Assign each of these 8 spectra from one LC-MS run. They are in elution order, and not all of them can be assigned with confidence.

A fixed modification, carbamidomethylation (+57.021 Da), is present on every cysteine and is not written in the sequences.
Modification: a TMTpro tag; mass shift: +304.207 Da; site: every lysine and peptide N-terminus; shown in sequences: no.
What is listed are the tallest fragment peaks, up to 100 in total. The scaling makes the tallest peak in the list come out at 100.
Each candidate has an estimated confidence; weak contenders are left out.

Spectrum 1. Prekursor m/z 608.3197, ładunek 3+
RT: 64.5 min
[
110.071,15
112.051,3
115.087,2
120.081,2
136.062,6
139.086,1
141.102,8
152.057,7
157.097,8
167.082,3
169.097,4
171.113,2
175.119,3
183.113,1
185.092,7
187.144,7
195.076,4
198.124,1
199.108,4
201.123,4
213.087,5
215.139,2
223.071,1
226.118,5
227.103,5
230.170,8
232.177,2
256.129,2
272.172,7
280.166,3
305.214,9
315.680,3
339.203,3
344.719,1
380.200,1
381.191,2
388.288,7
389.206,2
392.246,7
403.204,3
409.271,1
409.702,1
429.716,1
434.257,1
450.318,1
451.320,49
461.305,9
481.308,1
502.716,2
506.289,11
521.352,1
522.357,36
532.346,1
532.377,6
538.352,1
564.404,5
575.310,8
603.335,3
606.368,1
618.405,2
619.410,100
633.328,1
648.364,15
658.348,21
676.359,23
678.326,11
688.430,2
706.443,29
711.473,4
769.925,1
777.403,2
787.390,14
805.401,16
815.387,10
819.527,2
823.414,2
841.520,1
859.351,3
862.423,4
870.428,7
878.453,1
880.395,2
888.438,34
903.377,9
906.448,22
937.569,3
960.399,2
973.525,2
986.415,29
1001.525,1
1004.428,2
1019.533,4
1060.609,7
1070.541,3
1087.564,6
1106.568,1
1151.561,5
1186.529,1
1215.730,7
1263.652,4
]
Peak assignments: {"y1": 451.32, "y2": 522.36, "y3": 619.41, "y4": 706.44, "y5": 819.53, "b1": 392.25, "b2": 506.29, "b5": 903.38, "b6": 1004.43, "y4-H2O": 688.43, "y4-H2O^2": 344.72, "b3-H3PO4": 575.31, "b4-H3PO4": 676.36, "b5-H3PO4": 805.40, "b6-H3PO4": 906.45, "b6-H2O": 986.42, "b7-H3PO4": 1019.53, "b8-H3PO4": 1106.57, "b8-H2O": 1186.53, "int(PA-CO)": 141.10, "int(SP-CO)": 157.10, "int(SP-H2O)": 167.08, "int(PA)": 169.10, "int(LS-H2O)": 183.11, "int(SP)": 185.09, "int(TL-CO)": 187.14, "int(LS)": 201.12, "int(TL)": 215.14, "int(SPA)": 256.13, "intact tag": 305.21}
Sequence: SNS(+79.97)TETLSPAK (confidence 0.85) or SNST(+79.97)ETLSPAK (confidence 0.15)
PTMs: phosphorylation on S3
Calculated mass: 1821.9371 Da
Precursor mass error: +0.1 ppm
Source protein: ADAM metallopeptidase domain 22 (Adam22, A0A8I6AMW2)
Location: 881-891

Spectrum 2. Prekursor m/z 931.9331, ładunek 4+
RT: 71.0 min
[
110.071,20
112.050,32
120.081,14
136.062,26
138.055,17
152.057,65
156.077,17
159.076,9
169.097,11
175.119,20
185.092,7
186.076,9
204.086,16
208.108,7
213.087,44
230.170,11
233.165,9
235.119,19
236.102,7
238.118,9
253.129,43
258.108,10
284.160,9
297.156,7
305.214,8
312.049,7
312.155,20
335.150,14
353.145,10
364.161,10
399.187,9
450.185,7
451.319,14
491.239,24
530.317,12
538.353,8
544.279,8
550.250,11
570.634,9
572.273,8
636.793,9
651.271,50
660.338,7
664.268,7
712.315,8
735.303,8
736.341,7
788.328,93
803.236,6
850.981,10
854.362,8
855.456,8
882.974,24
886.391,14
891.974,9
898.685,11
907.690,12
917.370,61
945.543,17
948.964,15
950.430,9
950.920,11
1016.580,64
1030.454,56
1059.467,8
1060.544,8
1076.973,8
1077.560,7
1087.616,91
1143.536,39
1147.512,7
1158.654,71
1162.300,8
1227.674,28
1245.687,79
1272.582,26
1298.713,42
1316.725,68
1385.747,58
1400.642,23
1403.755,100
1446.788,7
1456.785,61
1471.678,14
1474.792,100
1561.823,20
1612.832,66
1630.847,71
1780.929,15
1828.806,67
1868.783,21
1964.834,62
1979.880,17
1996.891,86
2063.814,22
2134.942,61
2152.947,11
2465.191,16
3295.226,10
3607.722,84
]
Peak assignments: {"y1": 175.12, "y2": 335.15, "y4": 491.24, "y5": 651.27, "y6": 788.33, "y7": 917.37, "y8": 1030.45, "y9": 1143.54, "y9^2": 572.27, "y10": 1272.58, "y10^2": 636.79, "y11": 1400.64, "y12": 1471.68, "y12^2": 736.34, "y16^2": 886.39, "y17": 1828.81, "y18^2": 950.43, "y19": 1996.89, "b7": 945.54, "b8": 1016.58, "b9": 1087.62, "b10": 1158.65, "b11": 1245.69, "b12": 1316.73, "b13": 1403.76, "b14": 1474.79, "b15": 1561.82, "b18^2": 948.96, "y7-H2O^2": 450.19, "y19-NH3": 1979.88, "y21-H3PO4": 2152.95, "y21-H3PO4^2": 1076.97, "b11-H2O": 1227.67, "b12-H2O": 1298.71, "b13-H2O": 1385.75, "b14-H2O": 1456.79, "b16-H3PO4": 1630.85, "a14": 1446.79, "int(AS)": 159.08, "int(PA)": 169.10, "int(QE)": 258.11, "immonium H": 110.07, "intact tag": 305.21}
Sequence: RPAASSAAAASASASS(+79.97)PAGGGGEAQELLEHCGVCR (confidence 0.99)
PTMs: phosphorylation on S16
Calculated mass: 3723.7055 Da
Precursor mass error: -0.6 ppm
Source protein: Transcription intermediary factor 1-beta (Trim28, O08629)
Location: 37-71

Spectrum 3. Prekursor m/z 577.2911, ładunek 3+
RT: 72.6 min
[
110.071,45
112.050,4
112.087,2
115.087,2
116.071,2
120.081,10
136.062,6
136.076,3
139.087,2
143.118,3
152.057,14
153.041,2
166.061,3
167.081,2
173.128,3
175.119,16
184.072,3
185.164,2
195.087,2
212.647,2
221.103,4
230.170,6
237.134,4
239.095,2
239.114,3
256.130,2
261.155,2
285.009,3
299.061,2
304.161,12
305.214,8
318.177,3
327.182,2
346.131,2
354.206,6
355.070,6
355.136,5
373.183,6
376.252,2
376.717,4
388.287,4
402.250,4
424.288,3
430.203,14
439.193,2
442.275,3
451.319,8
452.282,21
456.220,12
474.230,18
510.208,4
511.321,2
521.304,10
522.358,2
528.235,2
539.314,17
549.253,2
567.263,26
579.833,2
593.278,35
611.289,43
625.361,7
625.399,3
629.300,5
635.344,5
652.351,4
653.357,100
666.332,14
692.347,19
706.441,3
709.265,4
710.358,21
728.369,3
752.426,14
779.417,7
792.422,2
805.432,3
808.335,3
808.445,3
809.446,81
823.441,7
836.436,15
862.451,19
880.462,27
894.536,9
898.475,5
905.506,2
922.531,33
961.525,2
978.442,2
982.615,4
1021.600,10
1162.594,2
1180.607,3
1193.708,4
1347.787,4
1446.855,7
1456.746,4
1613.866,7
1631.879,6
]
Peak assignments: {"y1": 175.12, "y2": 304.16, "y5": 709.27, "y5^2": 355.14, "y6": 808.34, "y8": 978.44, "b1": 452.28, "b2": 539.31, "b3": 653.36, "b4": 752.43, "b5": 809.45, "b6": 922.53, "b7": 1021.60, "b8^2": 579.83, "y3-H3PO4": 373.18, "y4-H3PO4": 474.23, "y5-H3PO4": 611.29, "y5-H2O^2": 346.13, "y6-H3PO4": 710.36, "y7-H3PO4": 823.44, "y8-H3PO4": 880.46, "y11-H3PO4": 1180.61, "b2-H2O": 521.30, "b3-H2O": 635.34, "b5-NH3": 792.42, "b6-NH3": 905.51, "a1": 424.29, "a2": 511.32, "a3": 625.36, "a6": 894.54, "int(HT-H2O)": 221.10, "int(VH)": 237.13, "int(HT)": 239.11, "immonium H": 110.07, "immonium R-NH3": 112.09, "immonium F": 120.08, "intact tag": 305.21}
Sequence: FSNVGLVHTS(+79.97)ER (confidence 0.95)
PTMs: phosphorylation on S10
Calculated mass: 1728.8521 Da
Precursor mass error: -0.4 ppm

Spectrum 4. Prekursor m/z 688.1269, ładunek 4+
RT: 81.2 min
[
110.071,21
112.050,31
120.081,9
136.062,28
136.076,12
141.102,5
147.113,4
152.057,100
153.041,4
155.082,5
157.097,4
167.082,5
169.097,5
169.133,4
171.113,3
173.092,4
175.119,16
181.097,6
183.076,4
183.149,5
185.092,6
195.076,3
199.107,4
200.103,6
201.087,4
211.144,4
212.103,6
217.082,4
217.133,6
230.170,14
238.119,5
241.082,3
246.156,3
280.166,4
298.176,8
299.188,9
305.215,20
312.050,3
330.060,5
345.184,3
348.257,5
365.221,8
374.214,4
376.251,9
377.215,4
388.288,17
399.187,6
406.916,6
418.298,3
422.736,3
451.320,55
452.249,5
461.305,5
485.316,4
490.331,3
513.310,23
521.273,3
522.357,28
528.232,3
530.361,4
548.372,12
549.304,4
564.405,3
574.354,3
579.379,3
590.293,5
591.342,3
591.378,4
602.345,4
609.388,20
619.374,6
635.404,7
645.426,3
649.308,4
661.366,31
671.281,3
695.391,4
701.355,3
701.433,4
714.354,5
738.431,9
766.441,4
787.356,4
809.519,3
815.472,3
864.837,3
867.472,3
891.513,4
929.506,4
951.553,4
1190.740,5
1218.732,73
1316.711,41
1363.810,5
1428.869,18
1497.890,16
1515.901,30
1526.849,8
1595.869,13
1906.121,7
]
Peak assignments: {"y1": 451.32, "y2": 522.36, "y3": 609.39, "y4": 738.43, "y5": 867.47, "b4": 787.36, "b6": 1316.71, "b8": 1526.85, "y3-H2O": 591.38, "b3-H3PO4": 574.35, "b6-H3PO4": 1218.73, "b8-H3PO4": 1428.87, "b9-H3PO4": 1515.90, "b9-H2O": 1595.87, "int(PLS-H2O)": 280.17, "int(PLS)": 298.18, "int(PTAE)": 399.19, "int(PTAEE)": 528.23, "intact tag": 305.22}
Sequence: SLS(+79.97)DPKPLSPTAEESAK (confidence 0.75) or S(+79.97)LSDPKPLSPTAEESAK (confidence 0.25)
Source protein: Protein bassoon (Bsn, O88778)
Location: 2843-2859

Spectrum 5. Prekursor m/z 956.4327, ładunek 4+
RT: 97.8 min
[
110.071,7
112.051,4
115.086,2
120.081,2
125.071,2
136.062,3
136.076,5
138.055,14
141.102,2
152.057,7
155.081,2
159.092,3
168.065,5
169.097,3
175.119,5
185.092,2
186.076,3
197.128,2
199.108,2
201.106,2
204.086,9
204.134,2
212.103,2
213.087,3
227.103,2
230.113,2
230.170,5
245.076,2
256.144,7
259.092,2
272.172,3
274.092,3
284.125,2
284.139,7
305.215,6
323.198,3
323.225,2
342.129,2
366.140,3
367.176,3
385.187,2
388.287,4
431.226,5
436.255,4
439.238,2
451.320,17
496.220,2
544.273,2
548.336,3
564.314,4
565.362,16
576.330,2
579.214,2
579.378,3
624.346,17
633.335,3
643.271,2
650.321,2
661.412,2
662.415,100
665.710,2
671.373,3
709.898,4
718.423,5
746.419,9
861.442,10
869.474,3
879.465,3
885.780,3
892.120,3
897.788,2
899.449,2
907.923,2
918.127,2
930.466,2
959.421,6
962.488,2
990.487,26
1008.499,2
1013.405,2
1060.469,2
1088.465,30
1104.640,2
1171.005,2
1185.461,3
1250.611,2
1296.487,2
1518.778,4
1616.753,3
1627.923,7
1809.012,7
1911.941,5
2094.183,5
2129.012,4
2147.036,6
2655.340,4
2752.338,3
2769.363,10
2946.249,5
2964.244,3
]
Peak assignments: {"y1": 451.32, "y2": 565.36, "y3": 662.42, "b1": 436.26, "b2": 564.31, "b5": 959.42, "b6": 1088.47, "y2-NH3": 548.34, "y3-NH3^2": 323.20, "b3-H3PO4": 633.34, "b4-H3PO4": 746.42, "b5-H3PO4": 861.44, "b6-H3PO4": 990.49, "b23-H3PO4": 2964.24, "a6": 1060.47, "int(GP)": 155.08, "int(PD-CO)": 185.09, "int(VP)": 197.13, "int(EP-CO)": 199.11, "int(PN)": 212.10, "int(PD)": 213.09, "int(EP)": 227.10, "int(DE)": 245.08, "int(PW-CO)": 256.14, "int(EE)": 259.09, "int(PW)": 284.14, "int(DEP)": 342.13, "int(PWT-H2O)": 367.18, "int(PWT)": 385.19, "int(PWTEE)": 643.27, "immonium H": 110.07, "immonium Y": 136.08, "immonium W": 159.09, "intact tag": 305.22}
Sequence: MQS(+79.97)LDEPWTEEEGDGPDHPYYNSVPNK (confidence 0.90)
PTMs: phosphorylation on S3
Calculated mass: 3821.7053 Da
Precursor mass error: -1.0 ppm
Source protein: SHC-transforming protein 3 (Shc3, O70143)
Location: 322-348

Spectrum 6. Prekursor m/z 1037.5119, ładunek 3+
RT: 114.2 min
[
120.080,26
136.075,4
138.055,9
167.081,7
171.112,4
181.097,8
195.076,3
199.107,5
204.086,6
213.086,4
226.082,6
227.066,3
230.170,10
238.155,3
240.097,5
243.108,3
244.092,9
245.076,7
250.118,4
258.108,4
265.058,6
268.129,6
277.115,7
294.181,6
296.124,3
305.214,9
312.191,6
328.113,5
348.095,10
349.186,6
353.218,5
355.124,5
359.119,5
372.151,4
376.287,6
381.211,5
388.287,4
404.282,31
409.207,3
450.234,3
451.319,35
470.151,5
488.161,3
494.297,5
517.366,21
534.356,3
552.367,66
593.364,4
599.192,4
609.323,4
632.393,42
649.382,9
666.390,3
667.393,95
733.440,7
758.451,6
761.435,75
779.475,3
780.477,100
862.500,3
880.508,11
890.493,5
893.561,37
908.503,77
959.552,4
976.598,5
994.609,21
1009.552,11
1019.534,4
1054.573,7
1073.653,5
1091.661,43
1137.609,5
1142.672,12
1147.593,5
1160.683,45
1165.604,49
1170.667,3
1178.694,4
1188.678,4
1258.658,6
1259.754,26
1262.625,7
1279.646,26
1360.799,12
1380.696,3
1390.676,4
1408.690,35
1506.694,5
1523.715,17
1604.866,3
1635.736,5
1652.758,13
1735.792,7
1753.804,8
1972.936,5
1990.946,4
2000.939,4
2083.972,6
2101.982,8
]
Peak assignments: {"y1": 451.32, "y2": 552.37, "y3": 667.39, "y4": 780.48, "y5": 893.56, "y6": 994.61, "y7": 1091.66, "y8": 1258.66, "b1": 404.28, "b2": 517.37, "b3": 632.39, "b4": 761.44, "b5": 908.50, "b7": 1165.60, "b8": 1279.65, "b9": 1408.69, "b10": 1523.72, "b11": 1652.76, "b12": 1753.80, "y2-H2O": 534.36, "y3-H2O": 649.38, "y6-H2O": 976.60, "y7-H2O": 1073.65, "y8-H3PO4": 1160.68, "y9-H3PO4": 1259.75, "y10-H3PO4": 1360.80, "y12-H3PO4": 1604.87, "b5-H2O": 890.49, "b6-H2O": 1019.53, "b7-H2O": 1147.59, "b8-NH3": 1262.63, "b9-H2O": 1390.68, "b10-NH3": 1506.69, "b11-NH3": 1635.74, "b12-H2O": 1735.79, "a1": 376.29, "a4": 733.44, "a5": 880.51, "a7": 1137.61, "a9": 1380.70, "int(PT-CO)": 171.11, "int(PT-H2O)": 181.10, "int(PT)": 199.11, "int(NE-H2O)": 226.08, "int(DE-H2O)": 227.07, "int(EQ-H2O)": 240.10, "int(QN)": 243.11, "int(NE)": 244.09, "int(DE)": 245.08, "int(EQ)": 258.11, "int(S(+79.97)P)": 265.06, "int(PTL-H2O)": 294.18, "int(PTL)": 312.19, "int(NED)": 359.12, "int(EQN)": 372.15, "int(NEDE)": 488.16, "immonium F": 120.08, "intact tag": 305.21}
Sequence: VLDEFEQNEDETVS(+79.97)PTLLDTK (confidence 0.99)
PTMs: phosphorylation on S14
Calculated mass: 3109.5241 Da
Precursor mass error: -3.3 ppm
Source protein: Zinc finger FYVE domain-containing protein (Zfyve9, A6JYW0)
Location: 15-35

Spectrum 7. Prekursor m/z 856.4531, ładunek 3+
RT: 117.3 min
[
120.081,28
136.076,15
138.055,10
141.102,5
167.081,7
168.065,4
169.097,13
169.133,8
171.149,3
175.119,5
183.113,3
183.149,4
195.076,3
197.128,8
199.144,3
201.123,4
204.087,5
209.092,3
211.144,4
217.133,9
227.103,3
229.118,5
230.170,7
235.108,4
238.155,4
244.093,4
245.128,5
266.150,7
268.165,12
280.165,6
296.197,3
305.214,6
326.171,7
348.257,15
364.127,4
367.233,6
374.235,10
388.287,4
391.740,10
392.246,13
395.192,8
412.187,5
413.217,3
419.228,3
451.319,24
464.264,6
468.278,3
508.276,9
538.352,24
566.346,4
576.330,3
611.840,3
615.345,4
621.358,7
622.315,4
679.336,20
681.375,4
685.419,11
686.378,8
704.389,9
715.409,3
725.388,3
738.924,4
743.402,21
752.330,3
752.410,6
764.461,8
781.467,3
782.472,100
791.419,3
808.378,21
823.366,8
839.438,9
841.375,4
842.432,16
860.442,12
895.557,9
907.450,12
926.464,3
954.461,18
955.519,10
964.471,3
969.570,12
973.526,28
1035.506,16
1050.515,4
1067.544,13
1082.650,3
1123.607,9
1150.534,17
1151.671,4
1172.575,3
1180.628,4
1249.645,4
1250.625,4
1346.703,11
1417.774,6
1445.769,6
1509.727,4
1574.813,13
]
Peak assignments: {"y1": 451.32, "y2": 538.35, "y3": 685.42, "y4": 782.47, "y4^2": 391.74, "y5": 895.56, "b1": 392.25, "b5": 841.38, "b6": 954.46, "b7": 1067.54, "b8": 1180.63, "y4-H2O": 764.46, "b4-H2O": 752.33, "b5-H3PO4": 743.40, "b5-H2O": 823.37, "b7-H3PO4": 969.57, "b7-NH3": 1050.52, "b8-H3PO4": 1082.65, "b9-H3PO4": 1249.65, "b10-H3PO4": 1346.70, "b11-H3PO4": 1445.77, "b12-H3PO4": 1574.81, "a6": 926.46, "int(PV-CO)": 169.13, "int(IP-CO)": 183.15, "int(PV)": 197.13, "int(VE-CO)": 201.12, "int(IP)": 211.14, "int(PF-CO)": 217.13, "int(VE)": 229.12, "int(FS)": 235.11, "int(PF)": 245.13, "int(PVE)": 326.17, "int(S(+79.97)PV)": 364.13, "immonium F": 120.08, "intact tag": 305.21}
Sequence: SPNS(+79.97)AILLS(+79.97)PVEIPFSK (confidence 0.50) or S(+79.97)PNSAILLS(+79.97)PVEIPFSK (confidence 0.45)
Source protein: Syntabulin (Sybu, A0A8I6A508)
Location: 672-688

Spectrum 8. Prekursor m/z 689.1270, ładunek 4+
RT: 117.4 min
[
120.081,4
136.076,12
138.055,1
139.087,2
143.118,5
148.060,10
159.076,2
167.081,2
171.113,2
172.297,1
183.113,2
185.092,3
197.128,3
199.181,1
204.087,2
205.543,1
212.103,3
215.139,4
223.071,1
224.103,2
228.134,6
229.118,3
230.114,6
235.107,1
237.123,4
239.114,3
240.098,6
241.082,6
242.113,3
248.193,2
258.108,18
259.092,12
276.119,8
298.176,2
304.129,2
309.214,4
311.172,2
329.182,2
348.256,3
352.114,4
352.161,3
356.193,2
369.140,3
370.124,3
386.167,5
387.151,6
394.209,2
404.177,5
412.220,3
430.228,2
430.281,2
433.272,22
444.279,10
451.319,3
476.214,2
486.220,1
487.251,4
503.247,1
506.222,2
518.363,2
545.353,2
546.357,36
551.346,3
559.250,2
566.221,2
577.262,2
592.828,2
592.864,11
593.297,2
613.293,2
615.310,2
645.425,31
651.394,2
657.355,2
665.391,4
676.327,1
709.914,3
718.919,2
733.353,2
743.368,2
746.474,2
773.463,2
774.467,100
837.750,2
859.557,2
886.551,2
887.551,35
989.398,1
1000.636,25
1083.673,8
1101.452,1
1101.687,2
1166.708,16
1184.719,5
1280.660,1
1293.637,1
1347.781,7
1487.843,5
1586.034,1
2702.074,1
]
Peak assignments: {"y1": 148.06, "y2": 276.12, "y3": 404.18, "y4": 503.25, "b1": 433.27, "b2": 546.36, "b3": 645.43, "b4": 774.47, "b5": 887.55, "b6": 1000.64, "b7": 1101.69, "y2-H2O": 258.11, "y2-NH3": 259.09, "y3-H2O": 386.17, "y3-NH3": 387.15, "y4-NH3": 486.22, "y5-H2O": 613.29, "b7-H2O": 1083.67, "b8-H2O": 1184.72, "b9-H2O": 1347.78, "a2": 518.36, "a4": 746.47, "a5": 859.56, "int(AV-CO)": 143.12, "int(AS)": 159.08, "int(AV)": 171.11, "int(LT-H2O)": 197.13, "int(TQ-H2O)": 212.10, "int(LT)": 215.14, "int(QV)": 228.13, "int(VE)": 229.12, "int(TQ)": 230.11, "int(YA)": 235.11, "int(TQV-H2O)": 311.17, "int(TQV)": 329.18, "int(QVQ)": 356.19, "int(TTQV)": 430.23, "immonium Y": 136.08}
Sequence: QIVEILTTYASAVGIGTTQVQQE (confidence 0.99)
PTMs: only the fixed ones
Calculated mass: 2752.4819 Da
Precursor mass error: -1.1 ppm
Source protein: MICOS complex subunit MIC60 (Immt, A0A8I6A9C1)
Location: 737-759

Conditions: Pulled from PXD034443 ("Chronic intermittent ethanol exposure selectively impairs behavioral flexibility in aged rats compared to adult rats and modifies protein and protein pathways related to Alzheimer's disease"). Taxonomy: Rattus norvegicus. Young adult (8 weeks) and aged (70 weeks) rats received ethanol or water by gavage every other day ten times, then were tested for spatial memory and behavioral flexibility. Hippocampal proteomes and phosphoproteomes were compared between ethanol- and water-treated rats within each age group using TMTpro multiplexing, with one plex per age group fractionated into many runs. The sample: material: hippocampus; time: young adult (8 weeks old at start); extract: phosphopeptide enrichment; tmt mix: ethanol gavage and water gavage rats; fraction: 10. Proteolysis was carried out with trypsin. Which instrument? Q Exactive HF.